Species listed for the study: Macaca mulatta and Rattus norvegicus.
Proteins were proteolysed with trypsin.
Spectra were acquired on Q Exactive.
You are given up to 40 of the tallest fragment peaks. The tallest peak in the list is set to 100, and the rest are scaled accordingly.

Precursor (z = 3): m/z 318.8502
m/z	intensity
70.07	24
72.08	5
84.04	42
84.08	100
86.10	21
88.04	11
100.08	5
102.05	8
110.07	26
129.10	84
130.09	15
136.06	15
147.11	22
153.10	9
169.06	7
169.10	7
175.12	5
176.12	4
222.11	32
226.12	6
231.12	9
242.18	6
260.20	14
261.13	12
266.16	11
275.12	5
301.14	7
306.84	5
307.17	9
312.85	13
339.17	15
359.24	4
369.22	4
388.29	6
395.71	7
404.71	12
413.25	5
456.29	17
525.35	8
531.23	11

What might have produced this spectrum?
EGDKHKLK (secure, 99%)

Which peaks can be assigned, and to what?
84.04 (Imm-E-H2O); 84.08 (Imm-K-NH3); 86.10 (Imm-L/I); 88.04 (Imm-D); 102.05 (a1); 110.07 (Imm-H); 129.10 (y1-H2O); 130.09 (y1-NH3); 147.11 (y1); 169.06 (b2-H2O); 242.18 (y2-H2O); 260.20 (y2); 275.12 (b5-H2O(2+)); 312.85 (parent-H2O(3+)); 339.17 (b6-H2O(2+)); 388.29 (y3); 395.71 (b7-H2O(2+)); 404.71 (b7(2+)); 413.25 (y7(2+)); 525.35 (y4)

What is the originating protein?
Protein S100-B (S100b, P04631, Rattus norvegicus), residues 22 to 29; the same sequence is also encoded elsewhere (other genes: 1).

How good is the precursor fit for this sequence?
Calculated m/z 318.8504 implies an error of -0.7 ppm.

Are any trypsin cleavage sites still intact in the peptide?
The number of missed sites is 2: after K4 and K6.